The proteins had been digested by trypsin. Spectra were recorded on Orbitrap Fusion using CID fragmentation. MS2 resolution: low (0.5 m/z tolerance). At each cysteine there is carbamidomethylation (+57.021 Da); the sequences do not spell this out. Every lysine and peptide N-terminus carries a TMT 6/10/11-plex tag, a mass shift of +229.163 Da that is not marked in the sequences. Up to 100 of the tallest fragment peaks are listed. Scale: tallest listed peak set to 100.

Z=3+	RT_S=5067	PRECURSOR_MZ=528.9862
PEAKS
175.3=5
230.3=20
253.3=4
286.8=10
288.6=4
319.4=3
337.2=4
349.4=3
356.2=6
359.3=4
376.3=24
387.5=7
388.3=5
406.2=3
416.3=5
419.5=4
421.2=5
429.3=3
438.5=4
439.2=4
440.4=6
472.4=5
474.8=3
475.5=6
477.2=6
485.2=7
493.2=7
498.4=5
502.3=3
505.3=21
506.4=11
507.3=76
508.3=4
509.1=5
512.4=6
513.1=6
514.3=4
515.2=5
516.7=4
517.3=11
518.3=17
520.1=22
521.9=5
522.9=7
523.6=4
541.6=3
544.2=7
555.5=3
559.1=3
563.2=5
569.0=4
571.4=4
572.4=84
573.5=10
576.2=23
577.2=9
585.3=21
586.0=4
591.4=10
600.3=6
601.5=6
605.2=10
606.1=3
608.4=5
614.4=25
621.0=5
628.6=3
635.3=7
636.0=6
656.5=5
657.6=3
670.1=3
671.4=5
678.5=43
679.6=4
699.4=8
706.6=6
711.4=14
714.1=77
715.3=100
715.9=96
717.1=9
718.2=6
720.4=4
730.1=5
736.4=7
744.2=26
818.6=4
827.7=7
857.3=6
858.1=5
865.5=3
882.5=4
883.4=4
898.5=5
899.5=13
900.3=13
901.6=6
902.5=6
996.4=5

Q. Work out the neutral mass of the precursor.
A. M = (m/z − 1.00728) × 3 = 1583.937 Da.

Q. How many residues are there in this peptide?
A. 9 residues long.

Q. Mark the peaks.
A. 286.8 y3^2, 376.3 y1, 416.3 b1, 505.3 y7^2, 507.3 b6^2, 572.4 y3, 573.5 y3 iso1, 576.2 b2, 577.2 b2 iso1, 585.3 y8^2, 605.2 b8^2, 711.4 y4-NH3, 744.2 b4

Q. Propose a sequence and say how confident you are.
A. WCPALRPVK
Confidence: firm
Runners-up: none close